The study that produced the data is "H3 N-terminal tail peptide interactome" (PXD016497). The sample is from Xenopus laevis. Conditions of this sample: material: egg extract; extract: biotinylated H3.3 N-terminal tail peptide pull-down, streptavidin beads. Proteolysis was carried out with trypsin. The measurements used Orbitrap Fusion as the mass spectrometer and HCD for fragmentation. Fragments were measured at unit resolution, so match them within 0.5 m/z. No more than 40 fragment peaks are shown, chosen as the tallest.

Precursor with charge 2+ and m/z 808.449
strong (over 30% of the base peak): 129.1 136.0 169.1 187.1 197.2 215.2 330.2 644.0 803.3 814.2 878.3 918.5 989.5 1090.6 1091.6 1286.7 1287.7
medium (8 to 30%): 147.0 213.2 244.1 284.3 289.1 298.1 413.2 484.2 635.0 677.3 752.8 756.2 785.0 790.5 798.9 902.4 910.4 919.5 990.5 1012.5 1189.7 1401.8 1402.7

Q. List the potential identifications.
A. TLDPVTAQLTSTVAAK 99%

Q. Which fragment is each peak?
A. 129.1 [y(1)-H2O] | 147.0 [y(1)] | 187.1 [a(2)] | 197.2 [b(2)-H2O] | 215.2 [b(2)] | 289.1 [y(3)] | 330.2 [b(3)] | 635.0 [y(13)-H2O++] | 644.0 [y(13)++] | 677.3 [y(7)] | 790.5 [y(8)] | 918.5 [y(9)] | 919.5 [y(9) isotope] | 989.5 [y(10)] | 990.5 [y(10) isotope] | 1012.5 [a(10)] | 1090.6 [y(11)] | 1091.6 [y(11) isotope] | 1189.7 [y(12)] | 1286.7 [y(13)] | 1287.7 [y(13) isotope] | 1401.8 [y(14)] | 1402.7 [y(14) isotope]

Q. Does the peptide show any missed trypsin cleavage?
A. It has none.

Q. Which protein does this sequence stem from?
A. Enhancer of mRNA-decapping protein 4 (edc4.S, A0A8J0V5Y7), residues 1047 to 1062.

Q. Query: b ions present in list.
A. b2 and b3.

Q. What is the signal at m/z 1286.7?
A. m/z 1286.7 represents y(13), namely the last 13 residues (PVTAQLTSTVAAK), charge 1+.